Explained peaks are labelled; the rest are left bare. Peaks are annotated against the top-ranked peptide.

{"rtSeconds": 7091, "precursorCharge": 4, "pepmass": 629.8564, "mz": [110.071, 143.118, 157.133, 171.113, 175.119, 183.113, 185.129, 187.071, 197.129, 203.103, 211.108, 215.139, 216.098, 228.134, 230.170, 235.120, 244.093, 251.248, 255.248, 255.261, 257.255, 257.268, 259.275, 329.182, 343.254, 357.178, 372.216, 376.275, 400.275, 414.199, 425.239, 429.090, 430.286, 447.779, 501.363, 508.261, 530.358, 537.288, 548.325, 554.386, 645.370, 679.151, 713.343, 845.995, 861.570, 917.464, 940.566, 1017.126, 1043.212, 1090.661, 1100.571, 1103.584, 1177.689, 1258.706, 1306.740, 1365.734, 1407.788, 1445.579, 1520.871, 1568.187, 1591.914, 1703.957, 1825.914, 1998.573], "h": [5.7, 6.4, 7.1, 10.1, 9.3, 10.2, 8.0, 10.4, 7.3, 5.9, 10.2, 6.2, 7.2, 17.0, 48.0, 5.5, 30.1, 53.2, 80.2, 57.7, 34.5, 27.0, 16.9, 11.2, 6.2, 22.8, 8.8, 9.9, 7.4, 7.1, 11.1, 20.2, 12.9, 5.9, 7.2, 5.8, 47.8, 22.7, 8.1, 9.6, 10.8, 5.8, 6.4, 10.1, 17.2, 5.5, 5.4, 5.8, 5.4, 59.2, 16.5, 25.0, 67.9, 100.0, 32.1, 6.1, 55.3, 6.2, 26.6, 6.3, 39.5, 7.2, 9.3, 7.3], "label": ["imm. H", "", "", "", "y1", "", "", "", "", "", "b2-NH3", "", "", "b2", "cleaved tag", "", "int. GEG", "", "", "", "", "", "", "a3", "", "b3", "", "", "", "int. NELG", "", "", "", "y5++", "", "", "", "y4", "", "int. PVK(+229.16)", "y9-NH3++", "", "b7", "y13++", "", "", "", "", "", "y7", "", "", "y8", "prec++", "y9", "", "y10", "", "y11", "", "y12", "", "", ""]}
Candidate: LNELGEGLVALTESPVK(+229.16)PHQR (confidence 0.99)
Modifications: a TMT 6/10/11-plex tag on K17
Chemical formula: C108[13C]4H187N30[15N]O34
Error: +0.1 ppm
Share of listed intensity explained: 49%
Bonds covered: 13 of 20
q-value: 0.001
Taxon: Cyprinodon variegatus

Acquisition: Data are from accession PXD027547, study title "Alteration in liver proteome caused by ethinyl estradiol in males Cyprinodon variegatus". Biological source: Cyprinodon variegatus. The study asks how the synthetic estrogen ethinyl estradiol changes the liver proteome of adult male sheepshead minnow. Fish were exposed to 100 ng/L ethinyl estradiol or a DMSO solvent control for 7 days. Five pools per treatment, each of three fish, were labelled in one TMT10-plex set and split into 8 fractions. Conditions of this sample: run type: fraction series; material: liver; sex: male; TMT mix: 5 ethinyl estradiol 100 ng/L pools and 5 solvent control (DMSO) pools; time: 7 days exposure. Proteins were subjected to digestion with trypsin. Measurements were performed with LTQ Orbitrap Elite as the instrument.